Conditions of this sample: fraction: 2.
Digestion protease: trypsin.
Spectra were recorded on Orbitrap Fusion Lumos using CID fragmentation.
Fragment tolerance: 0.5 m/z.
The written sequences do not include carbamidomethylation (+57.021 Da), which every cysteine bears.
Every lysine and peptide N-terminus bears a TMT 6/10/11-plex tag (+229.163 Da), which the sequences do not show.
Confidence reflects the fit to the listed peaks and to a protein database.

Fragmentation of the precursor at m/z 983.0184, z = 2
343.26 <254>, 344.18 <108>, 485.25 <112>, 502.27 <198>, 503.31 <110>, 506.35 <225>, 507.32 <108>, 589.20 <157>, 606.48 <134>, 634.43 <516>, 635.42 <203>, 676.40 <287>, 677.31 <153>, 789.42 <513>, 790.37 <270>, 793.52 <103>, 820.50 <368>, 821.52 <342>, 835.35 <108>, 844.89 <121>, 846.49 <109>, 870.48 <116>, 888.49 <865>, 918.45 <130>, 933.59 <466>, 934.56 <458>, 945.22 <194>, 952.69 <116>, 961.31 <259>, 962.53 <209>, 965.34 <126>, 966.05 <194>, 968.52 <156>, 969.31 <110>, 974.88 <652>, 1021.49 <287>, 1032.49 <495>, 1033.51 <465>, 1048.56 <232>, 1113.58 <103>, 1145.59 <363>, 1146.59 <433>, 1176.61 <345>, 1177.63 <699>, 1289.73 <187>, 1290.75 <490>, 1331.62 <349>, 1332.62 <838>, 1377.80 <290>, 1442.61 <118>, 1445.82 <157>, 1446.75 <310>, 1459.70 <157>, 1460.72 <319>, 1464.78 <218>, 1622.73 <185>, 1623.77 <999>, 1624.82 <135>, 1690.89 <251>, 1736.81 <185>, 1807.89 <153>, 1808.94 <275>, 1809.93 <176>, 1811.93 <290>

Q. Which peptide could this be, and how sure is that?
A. IYQWINELSSPETR (prob. 0.99)

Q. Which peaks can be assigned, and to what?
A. 343.26: b(1), 485.25: y(4)-NH3, 502.27: y(4), 506.35: b(2), 589.20: y(5), 606.48: a(3), 634.43: b(3), 635.42: b(3) 13C, 676.40: y(6), 677.31: y(6) 13C, 789.42: y(7), 790.37: y(7) 13C, 820.50: b(4), 918.45: y(8), 933.59: b(5), 974.88: precursor-NH3++, 1032.49: y(9), 1145.59: y(10), 1176.61: b(7), 1289.73: b(8), 1331.62: y(11), 1442.61: y(12)-NH3, 1445.82: b(10)-H2O, 1446.75: b(10)-NH3, 1459.70: y(12), 1622.73: y(13)

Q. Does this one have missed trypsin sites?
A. Count: 0.